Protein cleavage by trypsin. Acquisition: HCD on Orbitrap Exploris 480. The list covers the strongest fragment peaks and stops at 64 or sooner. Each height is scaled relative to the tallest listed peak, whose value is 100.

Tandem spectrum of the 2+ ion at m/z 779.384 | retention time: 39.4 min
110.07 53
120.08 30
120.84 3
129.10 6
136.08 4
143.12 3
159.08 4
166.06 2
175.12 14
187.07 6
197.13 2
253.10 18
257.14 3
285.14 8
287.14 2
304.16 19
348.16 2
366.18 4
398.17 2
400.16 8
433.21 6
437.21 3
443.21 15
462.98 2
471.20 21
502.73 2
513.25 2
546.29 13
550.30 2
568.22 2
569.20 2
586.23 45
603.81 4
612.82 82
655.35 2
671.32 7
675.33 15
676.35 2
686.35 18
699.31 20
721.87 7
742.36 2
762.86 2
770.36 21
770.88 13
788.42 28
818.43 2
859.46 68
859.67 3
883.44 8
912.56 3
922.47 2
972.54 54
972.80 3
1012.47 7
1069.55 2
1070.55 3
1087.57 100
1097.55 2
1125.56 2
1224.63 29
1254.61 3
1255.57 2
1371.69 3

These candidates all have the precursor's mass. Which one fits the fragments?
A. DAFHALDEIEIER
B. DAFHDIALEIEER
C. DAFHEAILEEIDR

Option B. Ion types: b and y; matched: 15 for A, 21 for B and 9 for C.

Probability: 0.99
Peaks accounted for: 175.12 = y1, 304.16 = y2, 433.21 = y3, 546.29 = y4, 675.33 = y5, 788.42 = y6, 859.46 = y7, 972.54 = y8, 1087.57 = y9, 1224.63 = y10, 612.82 = y10++, 1371.69 = y11, 686.35 = y11++, 721.87 = y12++, 187.07 = b2, 471.20 = b4, 586.23 = b5, 699.31 = b6, 883.44 = b8, 1125.56 = b10, 1254.61 = b11, 287.14 = y2-NH3, 1069.55 = y9-H2O, 1070.55 = y9-NH3, 603.81 = y10-H2O++, 568.22 = b5-H2O, 159.08 = a2, 443.21 = a4, 671.32 = a6, 770.88 = precursor-NH3++, 253.10 = int. HD, 257.14 = int. FH-CO, 285.14 = int. FH, 366.18 = int. HDI, 400.16 = int. FHD, 437.21 = int. HDIA, 513.25 = int. FHDI, 110.07 = immonium H, 120.08 = immonium F